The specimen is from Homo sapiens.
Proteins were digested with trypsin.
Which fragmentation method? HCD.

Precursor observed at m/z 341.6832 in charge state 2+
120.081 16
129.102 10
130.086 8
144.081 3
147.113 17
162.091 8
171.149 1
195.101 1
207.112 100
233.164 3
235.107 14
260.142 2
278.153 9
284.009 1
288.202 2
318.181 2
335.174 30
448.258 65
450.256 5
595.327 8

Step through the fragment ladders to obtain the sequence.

The precursor appears at m/z 341.6832 with charge 2+; its neutral mass is 681.352 Da.

The y ladder begins at 19.018 (water plus a proton) and is read from the C-terminus:
y1 147.113: +128.095 = K
y2 278.153: +131.040 = M
y3 335.174: +57.021 = G
y4 448.258: +113.084 = L/I
y5 595.327: +147.069 = F
Last y ion to MH+: 87.03 = S

Calculated mass 681.352 Da; matched peptide SFLGMK. Note that the steps do not separate L from I.

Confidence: 99%
Annotated peaks: a(2) (207.112), y(4) (448.258), y(3) (335.174), y(1) (147.113), immonium F (120.081), b(2) (235.107), y(1)-H2O (129.102), y(2) (278.153), y(1)-NH3 (130.086), y(5) (595.327), int. FLG (318.181), y(2)-H2O (260.142)